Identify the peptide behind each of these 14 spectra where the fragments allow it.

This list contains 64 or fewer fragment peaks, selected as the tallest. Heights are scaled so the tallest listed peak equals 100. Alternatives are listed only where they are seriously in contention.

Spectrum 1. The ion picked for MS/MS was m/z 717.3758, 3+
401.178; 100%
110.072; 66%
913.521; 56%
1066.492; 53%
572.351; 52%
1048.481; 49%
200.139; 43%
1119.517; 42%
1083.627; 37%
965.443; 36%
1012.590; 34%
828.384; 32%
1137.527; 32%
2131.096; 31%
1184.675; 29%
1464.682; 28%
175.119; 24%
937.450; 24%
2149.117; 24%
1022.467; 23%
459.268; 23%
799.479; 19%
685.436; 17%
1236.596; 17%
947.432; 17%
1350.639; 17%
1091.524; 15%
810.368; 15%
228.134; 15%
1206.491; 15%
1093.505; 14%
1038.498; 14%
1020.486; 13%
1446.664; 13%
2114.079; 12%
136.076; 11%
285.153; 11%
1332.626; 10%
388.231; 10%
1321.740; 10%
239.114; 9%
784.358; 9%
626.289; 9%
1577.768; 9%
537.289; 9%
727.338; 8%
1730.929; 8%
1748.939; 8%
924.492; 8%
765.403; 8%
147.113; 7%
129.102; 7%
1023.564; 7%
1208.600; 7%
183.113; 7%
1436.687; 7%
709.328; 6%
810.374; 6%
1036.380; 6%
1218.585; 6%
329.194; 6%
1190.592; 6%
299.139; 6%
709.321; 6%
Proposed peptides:
1. REDPQTTHTAVNNILAAAAR selected as M+1 - 99%
Formula: C89H149N31O31; Share of listed intensity explained: 80%; Order not shown by the fragments: R1-D3, P4-Q5
Annotation: 110.072 is immonium H | 175.119 is y1 | 200.139 is int. NI-CO | 228.134 is int. NI | 239.114 is int. TH | 388.231 is y4 | 401.178 is b3 | 459.268 is y5 | 572.351 is y6 | 626.289 is b5 | 685.436 is y7 | 709.328 is b6-H2O | 727.338 is b6 | 799.479 is y8 | 810.374 is b7-H2O | 828.384 is b7 | 913.521 is y9 | 937.450 is a8 | 947.432 is b8-H2O | 965.443 is b8 | 1012.590 is y10 | 1038.498 is a9 | 1048.481 is b9-H2O | 1066.492 is b9 | 1083.627 is y11 | 1119.517 is b10-H2O | 1137.527 is b10 | 1184.675 is y12 | 1208.600 is a11 | 1218.585 is b11-H2O | 1236.596 is b11 | 1321.740 is y13 | 1332.626 is b12-H2O | 1350.639 is b12 | 1436.687 is a13 | 1446.664 is b13-H2O | 1464.682 is b13 | 1577.768 is b14 | 1730.929 is y17-H2O | 1748.939 is y17 | 2149.117 is precursor

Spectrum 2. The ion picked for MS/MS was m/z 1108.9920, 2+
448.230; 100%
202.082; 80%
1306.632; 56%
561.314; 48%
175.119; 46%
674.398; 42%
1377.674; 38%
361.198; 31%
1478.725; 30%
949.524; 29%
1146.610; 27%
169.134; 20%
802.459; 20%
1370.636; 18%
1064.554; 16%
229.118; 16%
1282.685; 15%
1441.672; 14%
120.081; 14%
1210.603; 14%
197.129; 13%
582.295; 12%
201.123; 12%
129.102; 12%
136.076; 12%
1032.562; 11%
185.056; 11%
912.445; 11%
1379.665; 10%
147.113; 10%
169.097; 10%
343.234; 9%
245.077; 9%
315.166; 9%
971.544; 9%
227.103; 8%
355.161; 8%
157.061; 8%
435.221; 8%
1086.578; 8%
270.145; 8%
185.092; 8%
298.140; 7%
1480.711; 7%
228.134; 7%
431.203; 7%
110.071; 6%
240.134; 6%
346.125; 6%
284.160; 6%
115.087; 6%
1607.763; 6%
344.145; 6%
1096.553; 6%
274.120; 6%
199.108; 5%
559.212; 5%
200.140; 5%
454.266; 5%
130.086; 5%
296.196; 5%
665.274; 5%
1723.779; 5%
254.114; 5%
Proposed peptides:
1. SNLDDETAC[Carbamidomethyl]NM[Oxidation]FQLLSWR selected as M+1 - 99%
Formula: C93H142N26O33S2; Share of listed intensity explained: 72%; Order not shown by the fragments: S1-N2, D4-T7
Annotation: 120.081 is immonium F | 175.119 is y1 | 185.056 is b2-NH3 | 200.140 is int. NL-CO | 201.123 is int. LS | 202.082 is b2 | 228.134 is int. NL | 229.118 is int. LD | 245.077 is int. DE | 274.120 is int. SW | 298.140 is b3-NH3 | 315.166 is b3 | 344.145 is int. LDD | 346.125 is int. DET | 361.198 is y2 | 431.203 is y3-NH3 | 448.230 is y3 | 561.314 is y4 | 674.398 is y5 | 802.459 is y6 | 949.524 is y7 | 1032.562 is y8-CH4SO | 1096.553 is y8 | 1146.610 is y9-CH4SO | 1210.603 is y9 | 1306.632 is y10-CH4SO | 1370.636 is y10 | 1377.674 is y11-CH4SO | 1441.672 is y11 | 1478.725 is y12-CH4SO | 1607.763 is y13-CH4SO

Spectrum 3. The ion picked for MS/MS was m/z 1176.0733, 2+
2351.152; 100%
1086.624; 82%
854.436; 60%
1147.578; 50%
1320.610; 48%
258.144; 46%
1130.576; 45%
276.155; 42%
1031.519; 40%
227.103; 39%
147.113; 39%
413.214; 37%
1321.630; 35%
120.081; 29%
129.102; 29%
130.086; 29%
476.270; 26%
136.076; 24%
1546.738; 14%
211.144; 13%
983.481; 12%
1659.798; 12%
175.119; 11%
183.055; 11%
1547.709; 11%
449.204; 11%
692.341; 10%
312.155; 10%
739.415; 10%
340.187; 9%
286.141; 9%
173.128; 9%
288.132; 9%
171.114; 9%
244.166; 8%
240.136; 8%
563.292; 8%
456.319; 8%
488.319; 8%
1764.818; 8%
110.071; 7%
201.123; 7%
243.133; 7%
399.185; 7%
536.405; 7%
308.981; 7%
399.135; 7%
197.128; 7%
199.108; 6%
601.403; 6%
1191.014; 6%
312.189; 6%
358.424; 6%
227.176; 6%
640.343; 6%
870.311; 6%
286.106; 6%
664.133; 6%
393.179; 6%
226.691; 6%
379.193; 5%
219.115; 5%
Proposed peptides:
1. RLDNIVDEFW[Dioxidation]PEISESIEK - 35%
Annotation: 120.081 is immonium F | 129.102 is y1-H2O | 130.086 is y1-NH3 | 147.113 is y1 | 258.144 is y2-H2O | 276.155 is y2 | 340.187 is int. PEI | 476.270 is y4 | 692.341 is y6 | 1031.519 is y9 | 1320.610 is b10 | 1546.738 is b12 | 1659.798 is b13

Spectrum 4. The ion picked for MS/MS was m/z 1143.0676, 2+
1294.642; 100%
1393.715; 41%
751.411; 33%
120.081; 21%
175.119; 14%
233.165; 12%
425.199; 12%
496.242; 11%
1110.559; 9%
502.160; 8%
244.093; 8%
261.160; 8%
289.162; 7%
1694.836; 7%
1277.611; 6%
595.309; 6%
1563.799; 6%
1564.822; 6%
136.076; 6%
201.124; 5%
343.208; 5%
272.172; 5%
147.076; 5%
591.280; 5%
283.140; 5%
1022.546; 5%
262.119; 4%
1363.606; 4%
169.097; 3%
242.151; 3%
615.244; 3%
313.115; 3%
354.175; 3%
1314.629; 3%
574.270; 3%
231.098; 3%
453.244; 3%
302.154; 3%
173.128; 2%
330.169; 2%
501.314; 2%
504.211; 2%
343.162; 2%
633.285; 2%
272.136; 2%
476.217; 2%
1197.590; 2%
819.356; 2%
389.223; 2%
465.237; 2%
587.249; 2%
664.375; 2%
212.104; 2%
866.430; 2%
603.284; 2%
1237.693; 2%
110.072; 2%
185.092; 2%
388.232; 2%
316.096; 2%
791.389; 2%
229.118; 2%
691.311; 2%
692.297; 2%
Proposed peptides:
1. FLQN[Deamidated]SMGIVPSPFDSYLVNR - 85%
Formula: C104H157N25O31S; Precursor mass error: +0.4 ppm; Share of listed intensity explained: 67%; Order not shown by the fragments: F1-L2, N4-S5, G7-I8, P12-F13
Annotation: 120.081 is immonium F | 136.076 is immonium Y | 175.119 is y1 | 185.092 is int. PS | 233.165 is a2 | 242.151 is int. LQ | 244.093 is int. QN[Deamidated] | 261.160 is b2 | 272.136 is y2-NH3 | 289.162 is y2 | 302.154 is int. MGI | 388.232 is y3 | 389.223 is b3 | 501.314 is y4 | 591.280 is b5 | 664.375 is y5 | 751.411 is y6 | 866.430 is y7 | 1110.559 is y9 | 1197.590 is y10 | 1277.611 is y11-NH3 | 1294.642 is y11 | 1393.715 is y12 | 1563.799 is y14

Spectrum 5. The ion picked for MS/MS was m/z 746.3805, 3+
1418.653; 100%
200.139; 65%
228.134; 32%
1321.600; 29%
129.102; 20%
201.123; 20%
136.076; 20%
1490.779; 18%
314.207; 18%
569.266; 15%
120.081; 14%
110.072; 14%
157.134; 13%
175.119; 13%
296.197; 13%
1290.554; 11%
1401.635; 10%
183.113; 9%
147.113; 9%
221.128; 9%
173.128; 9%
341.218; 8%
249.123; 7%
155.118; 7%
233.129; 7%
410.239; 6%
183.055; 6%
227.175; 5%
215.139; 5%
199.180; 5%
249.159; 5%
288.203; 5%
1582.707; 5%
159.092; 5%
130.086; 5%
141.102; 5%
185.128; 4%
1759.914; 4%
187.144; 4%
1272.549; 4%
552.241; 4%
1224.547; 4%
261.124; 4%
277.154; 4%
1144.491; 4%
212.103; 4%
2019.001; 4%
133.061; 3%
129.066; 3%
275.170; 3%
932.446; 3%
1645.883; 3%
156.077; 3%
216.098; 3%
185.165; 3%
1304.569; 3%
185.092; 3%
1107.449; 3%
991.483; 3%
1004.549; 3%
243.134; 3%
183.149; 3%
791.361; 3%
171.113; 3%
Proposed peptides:
1. NIISILYPPYEEERNEQK selected as M+2 - 99%
Formula: C100H155N25O33; Share of listed intensity explained: 65%; Order not shown by the fragments: N1-I2, S4-L6, Y10-E11, E12-E16
Annotation: 129.102 is y1-H2O | 130.086 is y1-NH3 | 136.076 is immonium Y | 147.113 is y1 | 173.128 is int. IS-CO | 183.113 is int. IS-H2O | 199.180 is int. II-CO | 200.139 is a2 | 201.123 is int. IS | 227.175 is int. II | 228.134 is b2 | 233.129 is int. YP-CO | 249.159 is int. LY-CO | 261.124 is int. YP | 275.170 is y2 | 277.154 is int. LY | 296.197 is int. IIS-H2O | 314.207 is int. IIS | 341.218 is b3 | 410.239 is b4-H2O | 791.361 is y12++ | 932.446 is y7 | 1224.547 is y9 | 1304.569 is y10-NH3 | 1321.600 is y10 | 1401.635 is y11-NH3 | 1418.653 is y11

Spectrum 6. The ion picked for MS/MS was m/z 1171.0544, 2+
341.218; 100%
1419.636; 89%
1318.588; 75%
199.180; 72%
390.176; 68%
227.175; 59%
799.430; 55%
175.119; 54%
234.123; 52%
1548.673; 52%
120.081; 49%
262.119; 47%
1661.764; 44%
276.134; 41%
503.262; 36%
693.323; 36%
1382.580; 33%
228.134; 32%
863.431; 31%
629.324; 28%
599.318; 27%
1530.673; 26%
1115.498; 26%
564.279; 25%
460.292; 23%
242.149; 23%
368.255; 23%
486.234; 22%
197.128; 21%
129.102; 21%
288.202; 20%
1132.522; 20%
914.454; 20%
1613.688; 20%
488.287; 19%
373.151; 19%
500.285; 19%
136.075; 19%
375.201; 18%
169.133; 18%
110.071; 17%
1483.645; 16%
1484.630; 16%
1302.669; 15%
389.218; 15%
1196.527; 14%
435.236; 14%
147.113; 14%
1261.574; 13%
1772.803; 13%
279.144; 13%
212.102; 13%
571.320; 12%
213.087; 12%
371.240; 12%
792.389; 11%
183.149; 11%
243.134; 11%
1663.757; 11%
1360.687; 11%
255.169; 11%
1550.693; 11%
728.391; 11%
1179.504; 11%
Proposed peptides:
1. LINFQLETGEW[Dioxidation]DAVEEM[Oxidation]LR - 90%
Formula: C102H157N25O36S; Precursor mass error: -0.1 ppm; Share of listed intensity explained: 66%; Order not shown by the fragments: Q5-E7, G9-E10, W11-D12
Annotation: 120.081 is immonium F | 175.119 is y1 | 199.180 is a2 | 227.175 is b2 | 288.202 is y2 | 341.218 is b3 | 371.240 is y3-CH4SO | 375.201 is int. INF | 389.218 is int. FQL | 390.176 is int. NFQ | 435.236 is y3 | 460.292 is a4 | 488.287 is b4 | 500.285 is y4-CH4SO | 503.262 is int. INFQ | 564.279 is y4 | 599.318 is b5-NH3 | 629.324 is y5-CH4SO | 693.323 is y5 | 728.391 is y6-CH4SO | 792.389 is y6 | 799.430 is y7-CH4SO | 863.431 is y7 | 914.454 is y8-CH4SO | 1132.522 is y9-CH4SO | 1179.504 is y9-NH3 | 1196.527 is y9 | 1261.574 is y10-CH4SO | 1318.588 is y11-CH4SO | 1382.580 is y11 | 1419.636 is y12-CH4SO | 1483.645 is y12 | 1548.673 is y13-CH4SO | 1661.764 is y14-CH4SO

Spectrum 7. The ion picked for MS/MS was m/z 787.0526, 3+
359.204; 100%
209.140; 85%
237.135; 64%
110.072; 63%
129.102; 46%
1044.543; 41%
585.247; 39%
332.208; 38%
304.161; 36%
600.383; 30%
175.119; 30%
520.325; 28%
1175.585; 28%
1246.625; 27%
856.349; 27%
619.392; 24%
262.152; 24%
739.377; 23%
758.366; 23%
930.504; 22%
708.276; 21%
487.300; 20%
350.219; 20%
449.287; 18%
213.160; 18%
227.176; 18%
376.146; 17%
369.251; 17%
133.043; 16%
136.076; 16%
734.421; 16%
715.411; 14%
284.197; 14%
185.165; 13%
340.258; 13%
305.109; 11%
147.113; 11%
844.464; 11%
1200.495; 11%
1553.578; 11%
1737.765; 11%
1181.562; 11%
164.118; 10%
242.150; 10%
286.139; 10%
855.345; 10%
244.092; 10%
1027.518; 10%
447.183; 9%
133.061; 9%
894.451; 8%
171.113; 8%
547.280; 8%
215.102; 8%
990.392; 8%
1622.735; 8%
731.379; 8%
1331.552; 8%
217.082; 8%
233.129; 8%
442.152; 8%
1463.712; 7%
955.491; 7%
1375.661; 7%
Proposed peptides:
1. HVLVAVDC[Carbamidomethyl]SEAMNSQDLKPSR selected as M+3 - 99%
Formula: C97H162N30O34S2; Share of listed intensity explained: 65%; Order not shown by the fragments: H1-V2, S14-Q15
Annotation: 110.072 is immonium H | 133.043 is immonium C(cam) | 171.113 is int. VA | 175.119 is y1 | 185.165 is int. VL-CO | 209.140 is a2 | 213.160 is int. VL | 215.102 is int. VD | 217.082 is int. SE | 237.135 is b2 | 244.092 is int. QD | 262.152 is y2 | 284.197 is int. LVA | 286.139 is int. AVD | 332.208 is b3-H2O | 350.219 is b3 | 359.204 is y3 | 449.287 is b4 | 487.300 is y4 | 520.325 is b5 | 600.383 is y5 | 619.392 is b6 | 715.411 is y6 | 734.421 is b7 | 894.451 is b8 | 930.504 is y8 | 1027.518 is y9-NH3 | 1044.543 is y9 | 1175.585 is y10 | 1181.562 is b11 | 1246.625 is y11 | 1375.661 is y12 | 1622.735 is y14 | 1737.765 is y15

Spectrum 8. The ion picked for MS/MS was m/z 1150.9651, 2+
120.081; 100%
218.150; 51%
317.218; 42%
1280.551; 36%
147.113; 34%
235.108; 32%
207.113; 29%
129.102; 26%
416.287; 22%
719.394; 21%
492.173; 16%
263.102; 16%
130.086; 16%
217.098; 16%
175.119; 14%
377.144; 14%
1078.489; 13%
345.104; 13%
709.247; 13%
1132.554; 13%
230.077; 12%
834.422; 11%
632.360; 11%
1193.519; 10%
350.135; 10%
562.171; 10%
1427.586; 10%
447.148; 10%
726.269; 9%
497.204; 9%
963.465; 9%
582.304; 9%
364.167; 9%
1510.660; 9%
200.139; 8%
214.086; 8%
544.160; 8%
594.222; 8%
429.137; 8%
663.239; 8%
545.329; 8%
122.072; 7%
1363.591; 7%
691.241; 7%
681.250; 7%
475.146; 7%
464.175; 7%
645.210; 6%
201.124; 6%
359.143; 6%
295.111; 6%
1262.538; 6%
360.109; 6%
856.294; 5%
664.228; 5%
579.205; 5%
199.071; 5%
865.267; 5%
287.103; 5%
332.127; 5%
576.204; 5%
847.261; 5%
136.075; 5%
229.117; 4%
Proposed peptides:
1. FSFDNDFM[Oxidation]SDDEDSSEVVAK selected as M+1 - 99%
Formula: C97H138N22O41S; Share of listed intensity explained: 79%; Order not shown by the fragments: F1-S2, F3-D4, N5-D6
Annotation: 120.081 is immonium F | 129.102 is y1-H2O | 130.086 is y1-NH3 | 147.113 is y1 | 200.139 is y2-H2O | 201.124 is y2-NH3 | 207.113 is a2 | 217.098 is b2-H2O | 218.150 is y2 | 229.117 is int. EV | 230.077 is int. DN | 235.108 is b2 | 263.102 is int. FD | 295.111 is int. FM[Oxidation] | 317.218 is y3 | 332.127 is int. SFD-H2O | 345.104 is int. DND | 350.135 is int. SFD | 364.167 is b3-H2O | 377.144 is int. FDN | 416.287 is y4 | 464.175 is int. SFDN | 492.173 is int. FDND | 497.204 is b4 | 545.329 is y5 | 594.222 is b5-NH3 | 632.360 is y6 | 709.247 is b6-NH3 | 719.394 is y7 | 726.269 is b6 | 834.422 is y8 | 963.465 is y9 | 1078.489 is y10 | 1193.519 is y11 | 1262.538 is y12-H2O | 1280.551 is y12 | 1363.591 is y13-CH4SO | 1427.586 is y13 | 1510.660 is y14-CH4SO

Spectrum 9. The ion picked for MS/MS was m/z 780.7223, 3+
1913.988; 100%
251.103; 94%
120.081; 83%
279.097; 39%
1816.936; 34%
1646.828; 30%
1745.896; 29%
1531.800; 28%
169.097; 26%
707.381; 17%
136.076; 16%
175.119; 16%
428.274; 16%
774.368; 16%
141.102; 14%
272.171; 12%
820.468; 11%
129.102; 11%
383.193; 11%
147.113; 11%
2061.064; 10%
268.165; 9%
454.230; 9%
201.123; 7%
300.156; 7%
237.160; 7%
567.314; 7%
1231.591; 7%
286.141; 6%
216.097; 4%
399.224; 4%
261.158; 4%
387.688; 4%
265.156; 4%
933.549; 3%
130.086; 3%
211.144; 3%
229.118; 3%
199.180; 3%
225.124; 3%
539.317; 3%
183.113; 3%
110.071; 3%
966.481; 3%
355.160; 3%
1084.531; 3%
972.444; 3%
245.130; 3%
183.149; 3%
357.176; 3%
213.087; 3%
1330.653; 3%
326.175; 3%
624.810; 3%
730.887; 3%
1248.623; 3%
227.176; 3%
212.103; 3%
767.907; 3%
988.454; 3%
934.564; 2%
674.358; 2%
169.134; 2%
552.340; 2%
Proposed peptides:
1. DYFPAVDAIVFLVDAC[Carbamidomethyl]DRPR selected as M+1 - 99%
Formula: C106H159N27O31S; Share of listed intensity explained: 83%; Order not shown by the fragments: D1-Y2, I9-V10, F11-L12, V13-D14, A15-D17
Annotation: 120.081 is immonium F | 136.076 is immonium Y | 141.102 is int. PA-CO | 169.097 is int. PA | 175.119 is y1 | 245.130 is int. FP | 251.103 is a2 | 261.158 is int. FL | 268.165 is int. PAV | 272.171 is y2 | 279.097 is b2 | 286.141 is int. AVD | 300.156 is int. DAI | 357.176 is int. AVDA | 383.193 is int. PAVD | 387.688 is y6++ | 399.224 is int. VDAI | 428.274 is y3 | 454.230 is int. PAVDA | 567.314 is int. PAVDAI | 624.810 is y10++ | 730.887 is y12++ | 774.368 is y6 | 988.454 is y8 | 1084.531 is y9-NH3 | 1231.591 is y10-NH3 | 1248.623 is y10 | 1330.653 is y11-NH3 | 1531.800 is y13 | 1646.828 is y14 | 1745.896 is y15 | 1816.936 is y16 | 1913.988 is y17 | 2061.064 is y18

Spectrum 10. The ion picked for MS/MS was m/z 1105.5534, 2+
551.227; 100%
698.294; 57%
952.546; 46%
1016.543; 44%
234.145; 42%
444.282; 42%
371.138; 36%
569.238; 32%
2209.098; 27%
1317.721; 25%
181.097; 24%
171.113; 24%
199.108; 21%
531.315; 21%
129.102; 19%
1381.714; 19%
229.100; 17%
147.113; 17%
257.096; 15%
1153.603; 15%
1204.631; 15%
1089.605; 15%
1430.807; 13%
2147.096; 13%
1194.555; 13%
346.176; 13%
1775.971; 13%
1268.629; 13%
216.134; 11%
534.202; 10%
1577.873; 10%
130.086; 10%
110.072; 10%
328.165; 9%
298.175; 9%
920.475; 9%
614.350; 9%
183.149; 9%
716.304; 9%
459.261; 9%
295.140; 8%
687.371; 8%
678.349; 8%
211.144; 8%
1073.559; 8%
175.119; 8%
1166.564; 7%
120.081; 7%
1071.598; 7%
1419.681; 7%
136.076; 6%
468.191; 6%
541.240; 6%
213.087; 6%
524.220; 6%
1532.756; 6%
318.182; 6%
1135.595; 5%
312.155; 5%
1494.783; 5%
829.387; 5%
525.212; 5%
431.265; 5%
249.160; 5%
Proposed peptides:
1. C[Pyro-carbamidomethyl]INPTFILDHPQIM[Oxidation]SPLSK - 75%
Annotation: 110.072 is immonium H | 120.081 is immonium F | 129.102 is y1-H2O | 130.086 is y1-NH3 | 147.113 is y1 | 171.113 is int. PT-CO | 181.097 is int. PT-H2O | 183.149 is int. PL-CO | 199.108 is int. PT | 211.144 is int. PL | 216.134 is y2-H2O | 229.100 is a2 | 234.145 is y2 | 257.096 is b2 | 298.175 is int. SPL | 328.165 is int. PTF-H2O | 346.176 is int. PTF | 371.138 is b3 | 444.282 is y4 | 459.261 is int. PTFI | 468.191 is b4 | 531.315 is y5 | 541.240 is a5 | 551.227 is b5-H2O | 569.238 is b5 | 614.350 is y6-CH4SO | 678.349 is y6 | 687.371 is int. PTFILD | 698.294 is b6-H2O | 716.304 is b6 | 829.387 is b7 | 952.546 is y9-CH4SO | 1016.543 is y9 | 1073.559 is precursor-CH4SO++ | 1089.605 is y10-CH4SO | 1135.595 is y10-H2O | 1153.603 is y10 | 1166.564 is a10 | 1194.555 is b10 | 1204.631 is y11-CH4SO | 1268.629 is y11 | 1317.721 is y12-CH4SO | 1381.714 is y12 | 1419.681 is b12 | 1430.807 is y13-CH4SO | 1532.756 is b13 | 1577.873 is y14-CH4SO | 1775.971 is y16-CH4SO

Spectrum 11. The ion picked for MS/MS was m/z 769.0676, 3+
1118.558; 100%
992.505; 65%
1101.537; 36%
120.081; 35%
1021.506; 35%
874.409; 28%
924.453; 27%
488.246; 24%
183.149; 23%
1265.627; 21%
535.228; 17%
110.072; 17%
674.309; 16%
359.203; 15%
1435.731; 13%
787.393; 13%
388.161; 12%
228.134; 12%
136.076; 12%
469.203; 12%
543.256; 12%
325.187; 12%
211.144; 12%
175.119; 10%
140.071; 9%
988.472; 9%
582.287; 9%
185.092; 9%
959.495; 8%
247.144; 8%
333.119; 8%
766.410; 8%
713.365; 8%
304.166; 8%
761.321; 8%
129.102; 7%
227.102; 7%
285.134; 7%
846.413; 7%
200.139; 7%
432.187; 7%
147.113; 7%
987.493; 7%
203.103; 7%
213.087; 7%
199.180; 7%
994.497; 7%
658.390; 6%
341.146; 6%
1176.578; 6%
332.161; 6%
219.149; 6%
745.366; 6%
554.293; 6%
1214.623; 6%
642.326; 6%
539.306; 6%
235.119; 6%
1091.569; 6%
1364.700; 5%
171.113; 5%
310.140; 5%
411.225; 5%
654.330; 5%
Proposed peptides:
1. SYHFPELINIVPENQLYTK - 99%
Formula: C108H161N25O31; Precursor mass error: +0.8 ppm; Share of listed intensity explained: 40%; Order not shown by the fragments: S1-H3, P5-E6, P12-E13, N14-L16, Y17-T18
Annotation: 110.072 is immonium H | 120.081 is immonium F | 129.102 is y1-H2O | 136.076 is immonium Y | 147.113 is y1 | 341.146 is int. PEN | 388.161 is b3 | 411.225 is y3 | 469.203 is int. PENQ | 488.246 is y8-NH3++ | 535.228 is b4 | 582.287 is int. PENQL | 761.321 is b6 | 766.410 is y6 | 846.413 is a7 | 874.409 is b7 | 959.495 is a8 | 987.493 is b8 | 992.505 is y8 | 1091.569 is y9 | 1101.537 is b9 | 1214.623 is b10

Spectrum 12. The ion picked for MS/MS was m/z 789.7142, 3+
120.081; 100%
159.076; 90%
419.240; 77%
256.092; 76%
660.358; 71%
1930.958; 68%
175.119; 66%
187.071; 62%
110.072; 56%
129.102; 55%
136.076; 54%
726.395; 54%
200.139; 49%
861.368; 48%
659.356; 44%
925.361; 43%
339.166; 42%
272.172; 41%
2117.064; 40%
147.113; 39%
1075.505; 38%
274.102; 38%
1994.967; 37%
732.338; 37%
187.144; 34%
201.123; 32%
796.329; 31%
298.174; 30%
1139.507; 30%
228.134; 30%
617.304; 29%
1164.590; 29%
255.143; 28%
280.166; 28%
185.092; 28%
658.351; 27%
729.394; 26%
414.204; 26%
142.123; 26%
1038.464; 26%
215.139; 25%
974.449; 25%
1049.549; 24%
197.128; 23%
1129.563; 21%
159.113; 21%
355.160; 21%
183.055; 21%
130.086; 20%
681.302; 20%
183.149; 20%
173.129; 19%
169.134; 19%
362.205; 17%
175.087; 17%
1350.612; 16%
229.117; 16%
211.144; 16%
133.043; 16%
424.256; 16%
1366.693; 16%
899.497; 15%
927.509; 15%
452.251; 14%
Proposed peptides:
1. DASVTVRPTW[Oxidation]VTIEDM[Oxidation]DFPR - 70%
2. DASVTVRP[Oxidation]TWVTIEDM[Oxidation]DFPR - 5%
Same sequence; the site is what is uncertain.
Annotation, assuming the first: 120.081 is immonium F | 159.076 is a2 | 175.119 is y1 | 187.071 is b2 | 255.143 is y2-NH3 | 256.092 is b3-H2O | 272.172 is y2 | 274.102 is b3 | 355.160 is b4-H2O | 419.240 is y3 | 617.304 is y5-CH4SO | 681.302 is y5 | 729.394 is b7 | 796.329 is y6 | 861.368 is y7-CH4SO | 1038.464 is y8 | 1075.505 is y9-CH4SO | 1129.563 is b10 | 1139.507 is y9 | 1930.958 is y16-CH4SO | 1994.967 is y16 | 2117.064 is y18-CH4SO

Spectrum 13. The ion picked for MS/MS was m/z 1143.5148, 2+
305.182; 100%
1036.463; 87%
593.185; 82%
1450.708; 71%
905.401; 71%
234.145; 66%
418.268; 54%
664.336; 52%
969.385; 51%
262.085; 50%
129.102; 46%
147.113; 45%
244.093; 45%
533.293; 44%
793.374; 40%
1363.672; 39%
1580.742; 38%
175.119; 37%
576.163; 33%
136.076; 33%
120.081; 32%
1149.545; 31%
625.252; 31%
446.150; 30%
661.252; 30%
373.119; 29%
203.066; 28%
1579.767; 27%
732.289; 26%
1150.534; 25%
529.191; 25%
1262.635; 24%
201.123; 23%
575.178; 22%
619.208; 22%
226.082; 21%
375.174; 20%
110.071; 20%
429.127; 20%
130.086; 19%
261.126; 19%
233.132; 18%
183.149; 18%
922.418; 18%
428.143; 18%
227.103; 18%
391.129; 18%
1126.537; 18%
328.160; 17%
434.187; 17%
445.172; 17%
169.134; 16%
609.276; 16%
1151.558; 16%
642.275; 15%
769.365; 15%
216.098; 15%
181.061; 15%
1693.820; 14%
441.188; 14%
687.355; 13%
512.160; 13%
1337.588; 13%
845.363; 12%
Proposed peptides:
1. SDENM[Oxidation]IESTLINEEMDIASK selected as M+1 - 99%
Formula: C92H153N23O40S2; Share of listed intensity explained: 67%; Order not shown by the fragments: S1-D2, E3-N4
Annotation: 129.102 is y1-H2O | 130.086 is y1-NH3 | 147.113 is y1 | 203.066 is b2 | 216.098 is int. EN-CO | 226.082 is int. EN-H2O | 233.132 is int. M[Oxidation]I-CO | 234.145 is y2 | 244.093 is int. EN | 261.126 is int. M[Oxidation]I | 262.085 is int. NM[Oxidation] | 305.182 is y3 | 373.119 is int. ENM[Oxidation]-H2O | 391.129 is int. ENM[Oxidation] | 418.268 is y4 | 428.143 is b4-H2O | 429.127 is b4-NH3 | 446.150 is b4 | 529.191 is b5-CH4SO | 533.293 is y5 | 575.178 is b5-H2O | 576.163 is b5-NH3 | 593.185 is b5 | 642.275 is b6-CH4SO | 664.336 is y6 | 793.374 is y7 | 905.401 is y8-NH3 | 922.418 is y8 | 1036.463 is y9 | 1149.545 is y10 | 1262.635 is y11 | 1363.672 is y12 | 1450.708 is y13 | 1579.767 is y14

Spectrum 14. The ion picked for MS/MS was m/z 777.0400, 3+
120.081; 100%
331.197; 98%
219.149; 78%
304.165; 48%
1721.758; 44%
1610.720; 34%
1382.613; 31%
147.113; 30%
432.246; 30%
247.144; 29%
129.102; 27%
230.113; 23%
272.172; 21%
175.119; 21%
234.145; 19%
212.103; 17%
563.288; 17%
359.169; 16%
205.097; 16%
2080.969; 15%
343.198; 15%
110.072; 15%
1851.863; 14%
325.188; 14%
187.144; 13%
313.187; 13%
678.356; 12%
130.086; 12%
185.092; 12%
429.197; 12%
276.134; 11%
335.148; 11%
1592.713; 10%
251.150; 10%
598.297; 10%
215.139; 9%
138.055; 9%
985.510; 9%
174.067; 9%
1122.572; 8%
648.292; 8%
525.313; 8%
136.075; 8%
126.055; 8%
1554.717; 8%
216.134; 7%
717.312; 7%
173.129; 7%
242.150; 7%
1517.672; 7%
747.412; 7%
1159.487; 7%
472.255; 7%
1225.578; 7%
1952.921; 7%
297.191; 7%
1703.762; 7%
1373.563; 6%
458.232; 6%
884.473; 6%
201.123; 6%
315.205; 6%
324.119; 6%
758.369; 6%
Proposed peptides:
1. VFGATLQGSDNDHTHAIMTPSK selected as M+2 - 95%
Formula: C99H155N29O34S; Share of listed intensity explained: 74%; Order not shown by the fragments: V1-F2, L6-Q7, G8-D12, A16-I17
Annotation: 110.072 is immonium H | 120.081 is immonium F | 129.102 is y1-H2O | 130.086 is y1-NH3 | 147.113 is y1 | 185.092 is int. PS | 187.144 is int. TL-CO | 205.097 is int. FG | 212.103 is int. GAT-H2O | 215.139 is int. TL | 216.134 is y2-H2O | 219.149 is a2 | 230.113 is int. GAT | 234.145 is y2 | 242.150 is int. LQ | 247.144 is b2 | 276.134 is int. FGA | 304.165 is b3 | 313.187 is y3-H2O | 325.188 is int. TLQ-H2O | 331.197 is y3 | 343.198 is int. TLQ | 432.246 is y4 | 563.288 is y5 | 747.412 is y7 | 884.473 is y8 | 985.510 is y9 | 1122.572 is y10 | 1592.713 is y15-H2O | 1610.720 is y15 | 1721.758 is y16-NH3 | 1851.863 is y17 | 1952.921 is y18 | 2080.969 is y20

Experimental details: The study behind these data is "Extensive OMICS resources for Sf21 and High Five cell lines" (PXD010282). The study covers Spodoptera frugiperda and Trichoplusia ni. The protease used was trypsin. Processing: isotope clusters collapsed and converted to charge 1; other peaks left as measured.